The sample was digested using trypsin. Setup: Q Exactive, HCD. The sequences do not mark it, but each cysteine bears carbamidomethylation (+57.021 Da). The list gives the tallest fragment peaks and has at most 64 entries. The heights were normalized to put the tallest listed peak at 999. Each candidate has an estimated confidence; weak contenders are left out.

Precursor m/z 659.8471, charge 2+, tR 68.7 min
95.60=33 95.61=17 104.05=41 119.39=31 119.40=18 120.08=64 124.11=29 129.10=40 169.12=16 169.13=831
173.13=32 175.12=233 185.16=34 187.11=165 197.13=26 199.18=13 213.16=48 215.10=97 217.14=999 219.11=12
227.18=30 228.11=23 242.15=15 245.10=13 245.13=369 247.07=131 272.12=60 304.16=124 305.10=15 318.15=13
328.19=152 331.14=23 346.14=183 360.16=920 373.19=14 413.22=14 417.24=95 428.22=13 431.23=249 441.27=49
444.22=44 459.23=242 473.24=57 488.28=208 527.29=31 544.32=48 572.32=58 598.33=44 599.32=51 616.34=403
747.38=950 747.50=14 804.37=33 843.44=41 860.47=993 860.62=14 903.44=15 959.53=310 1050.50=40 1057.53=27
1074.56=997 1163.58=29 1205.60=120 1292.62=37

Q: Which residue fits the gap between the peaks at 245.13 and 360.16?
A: Gap: 115.03 | Match: aspartate (D) | Residue mass: 115.03

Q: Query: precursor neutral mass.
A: From (m/z − 1.00728) × 2 we get 1317.680 Da.

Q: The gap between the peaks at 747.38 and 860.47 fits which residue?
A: The observed gap, 113.09, agrees with the residue mass of leucine or isoleucine (L/I), 113.08.

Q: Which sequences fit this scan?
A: LMDVLMQAIER [0.99]

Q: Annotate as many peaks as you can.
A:
y1 175.12
y2 304.16
y3 417.24
y4 488.28
y5 616.34
y6 747.38
y7 860.47
y8 959.53
y9 1074.56
y10 1205.60
b2 245.13
b3 360.16
b4 459.23
b5 572.32
y5-H2O 598.33
y5-NH3 599.32
y7-NH3 843.44
y9-NH3 1057.53
a2 217.14
a4 431.23
a5 544.32
int(VL-CO) 185.16
int(DV-CO) 187.11
int(VL) 213.16
int(DV) 215.10
int(MD) 247.07
int(DVL) 328.19
int(MQA) 331.14
int(MDV) 346.14
int(LMQ) 373.19
Imm-M 104.05

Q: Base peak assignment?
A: It is a2 at m/z 217.14: the first 2 residues (LM), charge 1+, minus CO.

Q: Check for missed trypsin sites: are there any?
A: None.